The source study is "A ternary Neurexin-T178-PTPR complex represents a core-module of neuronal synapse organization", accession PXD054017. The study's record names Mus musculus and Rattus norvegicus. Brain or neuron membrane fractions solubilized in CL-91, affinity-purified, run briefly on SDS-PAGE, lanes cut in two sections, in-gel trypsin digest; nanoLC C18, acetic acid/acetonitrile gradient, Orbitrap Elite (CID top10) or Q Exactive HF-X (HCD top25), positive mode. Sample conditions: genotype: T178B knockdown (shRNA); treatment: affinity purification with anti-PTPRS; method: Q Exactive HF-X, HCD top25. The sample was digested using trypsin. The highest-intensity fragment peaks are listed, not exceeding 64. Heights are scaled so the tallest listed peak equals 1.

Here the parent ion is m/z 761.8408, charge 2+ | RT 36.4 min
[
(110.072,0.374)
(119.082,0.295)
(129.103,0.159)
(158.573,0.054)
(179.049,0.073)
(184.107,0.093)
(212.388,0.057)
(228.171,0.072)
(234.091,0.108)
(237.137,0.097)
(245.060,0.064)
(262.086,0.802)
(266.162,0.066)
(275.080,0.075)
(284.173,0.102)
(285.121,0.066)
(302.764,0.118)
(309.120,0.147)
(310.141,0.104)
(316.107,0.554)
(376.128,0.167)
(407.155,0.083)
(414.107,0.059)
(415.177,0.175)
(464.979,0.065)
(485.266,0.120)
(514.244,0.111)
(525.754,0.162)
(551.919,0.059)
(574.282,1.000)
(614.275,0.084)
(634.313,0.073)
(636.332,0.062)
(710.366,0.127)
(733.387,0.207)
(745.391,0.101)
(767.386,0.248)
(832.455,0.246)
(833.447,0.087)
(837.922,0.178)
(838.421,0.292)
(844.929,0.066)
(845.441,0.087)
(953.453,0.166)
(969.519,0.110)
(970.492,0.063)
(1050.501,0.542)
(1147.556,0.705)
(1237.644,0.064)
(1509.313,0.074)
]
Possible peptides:
* TC[Carbamidomethyl]NPPDAGPVVVHC[Carbamidomethyl] [0.99]
Formula: C63H99N19O21S2; Explained intensity: 65%; Bond coverage: 11 of 13; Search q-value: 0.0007; Cleavage: one end was not made by the enzyme; Residues the ladder does not order: T1-C2, P9-V10
Labelled peaks:
| m/z | ion |
|---|---|
| 179.049 | y1 |
| 316.107 | y2 |
| 415.177 | y3 |
| 514.244 | y4 |
| 710.366 | y6 |
| 767.386 | y7 |
| 838.421 | y8 |
| 953.453 | y9 |
| 1050.501 | y10 |
| 525.754 | y10^2+ |
| 1147.556 | y11 |
| 574.282 | y11^2+ |
| 262.086 | b2 |
| 376.128 | b3 |
| 234.091 | a2 |
| 237.137 | internal VH |
| 275.080 | internal C[Carbamidomethyl]N |
| 310.141 | internal PPD |
| 110.072 | imm. H |